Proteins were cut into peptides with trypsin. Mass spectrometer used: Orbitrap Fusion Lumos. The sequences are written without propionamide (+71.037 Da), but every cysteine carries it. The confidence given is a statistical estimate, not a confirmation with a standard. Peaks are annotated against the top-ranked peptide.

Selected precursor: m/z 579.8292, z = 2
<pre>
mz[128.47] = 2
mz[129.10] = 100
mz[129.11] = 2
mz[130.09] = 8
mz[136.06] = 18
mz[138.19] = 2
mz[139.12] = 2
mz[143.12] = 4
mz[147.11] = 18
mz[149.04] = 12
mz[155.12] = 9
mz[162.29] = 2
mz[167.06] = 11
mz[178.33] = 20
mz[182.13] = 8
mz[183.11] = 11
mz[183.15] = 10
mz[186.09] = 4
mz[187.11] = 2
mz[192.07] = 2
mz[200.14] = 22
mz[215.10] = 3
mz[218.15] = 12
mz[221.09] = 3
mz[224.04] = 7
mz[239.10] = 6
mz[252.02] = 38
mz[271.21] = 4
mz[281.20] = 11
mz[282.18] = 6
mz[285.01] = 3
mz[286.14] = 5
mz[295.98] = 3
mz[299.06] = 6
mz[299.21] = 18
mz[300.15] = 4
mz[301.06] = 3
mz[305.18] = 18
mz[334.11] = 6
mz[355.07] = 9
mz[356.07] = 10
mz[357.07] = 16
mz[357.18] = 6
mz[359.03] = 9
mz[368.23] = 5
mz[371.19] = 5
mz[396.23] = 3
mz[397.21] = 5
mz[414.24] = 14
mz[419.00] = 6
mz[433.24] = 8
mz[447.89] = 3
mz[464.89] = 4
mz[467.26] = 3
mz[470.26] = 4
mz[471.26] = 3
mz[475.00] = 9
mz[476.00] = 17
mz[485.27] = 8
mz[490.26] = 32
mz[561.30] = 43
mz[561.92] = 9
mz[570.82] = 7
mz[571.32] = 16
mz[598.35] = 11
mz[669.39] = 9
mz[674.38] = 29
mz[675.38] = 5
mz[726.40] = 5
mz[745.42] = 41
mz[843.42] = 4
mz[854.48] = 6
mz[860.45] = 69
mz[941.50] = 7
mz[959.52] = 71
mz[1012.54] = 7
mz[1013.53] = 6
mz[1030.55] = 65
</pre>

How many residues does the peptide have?
12 residues in total.

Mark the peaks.
  147.11 y1
  218.15 y2
  305.18 y3
  433.24 y4
  490.26 y5
  561.30 y6
  674.38 y7
  745.42 y8
  860.45 y9
  959.52 y10
  1030.55 y11
  200.14 b2
  299.21 b3
  414.24 b4
  485.27 b5
  598.35 b6
  669.39 b7
  854.48 b9
  941.50 b10
  471.26 b10^2+
  1012.54 b11
  129.10 y1-18
  130.09 y1-17
  843.42 y9-17
  1013.53 y11-17
  182.13 b2-18
  183.11 b2-17
  281.20 b3-18
  282.18 b3-17
  396.23 b4-18
  397.21 b4-17
  467.26 b5-18
  271.21 a3
  570.82 prec-18^2+
  571.32 prec-17^2+
  186.09 int(GQ)
  187.11 int(VD-28)
  215.10 int(VD)
  286.14 int(AVD)
  300.15 int(DAL)
  357.18 int(AVDA)
  371.19 int(DALA)

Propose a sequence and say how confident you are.
KAVDALAGQSAK
Chance of being right: 0.99